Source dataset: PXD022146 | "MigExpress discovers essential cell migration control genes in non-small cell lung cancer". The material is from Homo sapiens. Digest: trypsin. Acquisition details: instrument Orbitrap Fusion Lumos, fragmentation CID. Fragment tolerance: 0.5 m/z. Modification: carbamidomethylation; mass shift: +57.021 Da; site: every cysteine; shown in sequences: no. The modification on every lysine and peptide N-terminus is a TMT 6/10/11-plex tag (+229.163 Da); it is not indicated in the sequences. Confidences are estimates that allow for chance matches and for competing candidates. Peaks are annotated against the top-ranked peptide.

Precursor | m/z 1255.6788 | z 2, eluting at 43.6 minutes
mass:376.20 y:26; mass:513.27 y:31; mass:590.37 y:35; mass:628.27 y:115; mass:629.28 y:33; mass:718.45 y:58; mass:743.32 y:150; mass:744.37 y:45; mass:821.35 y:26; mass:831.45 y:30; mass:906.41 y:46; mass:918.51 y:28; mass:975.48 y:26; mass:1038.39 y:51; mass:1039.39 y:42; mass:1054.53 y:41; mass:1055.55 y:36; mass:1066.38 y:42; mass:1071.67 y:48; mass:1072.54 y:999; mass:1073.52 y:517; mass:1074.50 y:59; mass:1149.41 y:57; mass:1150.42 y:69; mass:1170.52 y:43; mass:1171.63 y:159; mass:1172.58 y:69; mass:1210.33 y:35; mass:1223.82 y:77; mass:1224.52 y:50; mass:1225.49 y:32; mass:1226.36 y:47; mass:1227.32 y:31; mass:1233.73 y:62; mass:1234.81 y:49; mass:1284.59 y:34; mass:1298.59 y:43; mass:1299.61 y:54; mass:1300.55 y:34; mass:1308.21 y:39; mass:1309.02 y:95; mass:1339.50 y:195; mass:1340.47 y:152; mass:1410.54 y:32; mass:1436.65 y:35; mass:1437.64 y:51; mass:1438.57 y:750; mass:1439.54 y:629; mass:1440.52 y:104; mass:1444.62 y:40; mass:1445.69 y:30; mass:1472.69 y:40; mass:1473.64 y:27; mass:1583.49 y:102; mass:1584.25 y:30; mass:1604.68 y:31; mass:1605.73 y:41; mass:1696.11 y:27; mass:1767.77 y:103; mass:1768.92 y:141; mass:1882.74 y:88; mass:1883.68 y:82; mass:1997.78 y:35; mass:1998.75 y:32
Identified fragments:
376.20 y1
590.37 y3
718.45 y4
831.45 y5
918.51 y6
975.48 y7
1072.54 y8
1171.63 y9
1284.59 y10
1444.62 y11
1604.68 y12
1767.77 y13
1882.74 y14
1997.78 y15
513.27 b3
628.27 b4
743.32 b5
906.41 b6
1066.38 b7
1226.36 b8
1339.50 b9
1438.57 b10
1054.53 y8-H2O
1038.39 a7
1410.54 a10
629.28 b4 isotope
744.37 b5 isotope
1073.52 y8 isotope
1172.58 y9 isotope
1227.32 b8 isotope
1340.47 b9 isotope
1439.54 b10 isotope
1445.69 y11 isotope
1768.92 y13 isotope
1883.68 y14 isotope
1998.75 y15 isotope
Putative IDs:
1) ALVDDYCCLVPGSIQTLK - 99%
Modified residues: only the fixed ones | Elemental formula: C105[13C]8H186N24[15N]2O33S2 | Precursor mass error: +4.2 ppm | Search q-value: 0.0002 | Protein: Integrator complex subunit 15 (INTS15, Q96N11) | Protein's organism: Homo sapiens | Residues the ladder does not order: A1-V3, T16-L17